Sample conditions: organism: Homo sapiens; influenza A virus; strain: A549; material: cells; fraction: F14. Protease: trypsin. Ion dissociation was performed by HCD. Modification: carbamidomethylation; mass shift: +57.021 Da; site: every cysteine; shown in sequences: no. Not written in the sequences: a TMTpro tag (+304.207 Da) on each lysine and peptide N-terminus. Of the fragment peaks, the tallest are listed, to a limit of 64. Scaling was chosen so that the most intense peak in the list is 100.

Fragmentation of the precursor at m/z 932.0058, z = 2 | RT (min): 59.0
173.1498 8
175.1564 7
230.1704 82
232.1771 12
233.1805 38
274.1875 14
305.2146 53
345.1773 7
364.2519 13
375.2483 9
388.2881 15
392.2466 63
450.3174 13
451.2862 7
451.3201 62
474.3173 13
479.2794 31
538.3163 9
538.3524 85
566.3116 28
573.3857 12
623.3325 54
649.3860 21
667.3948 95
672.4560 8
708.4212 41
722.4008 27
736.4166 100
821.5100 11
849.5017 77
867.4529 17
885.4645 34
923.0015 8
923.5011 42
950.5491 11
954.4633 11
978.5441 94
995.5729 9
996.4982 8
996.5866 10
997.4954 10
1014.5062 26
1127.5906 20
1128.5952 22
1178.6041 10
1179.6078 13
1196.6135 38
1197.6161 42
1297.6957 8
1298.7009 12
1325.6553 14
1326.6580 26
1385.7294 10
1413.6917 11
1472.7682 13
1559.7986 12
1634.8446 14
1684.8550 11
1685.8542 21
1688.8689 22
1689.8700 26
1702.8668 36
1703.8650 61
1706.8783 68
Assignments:
305.2146,cleaved tag
345.1773,internal-SSGL
364.2519,a1
392.2466,b1
451.2862,a2
451.3201,y1
479.2794,b2
538.3163,a3
538.3524,y2
566.3116,b3
623.3325,b4
649.3860,y3-18
667.3948,y3
708.4212,a5
736.4166,b5
821.5100,a6
849.5017,b6
867.4529,y4-18
885.4645,y4
923.0015,p-18^2
950.5491,a7
978.5441,b7
996.4982,y5-18
997.4954,y5-18 13C
1014.5062,y5
1127.5906,y6
1128.5952,y6 13C
1178.6041,b8-18
1179.6078,b8-18 13C
1196.6135,b8
1197.6161,b8 13C
1297.6957,y8
1298.7009,y8 13C
1325.6553,b9
Sequence: SSSGLLEW(diox)ESK - 0.90
Modifications: dioxidation on W8 | Precursor error: +2.8 ppm | Share of listed intensity explained: 63% | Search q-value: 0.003 | Taxon: Homo sapiens | Measured neutral mass: 1861.997 Da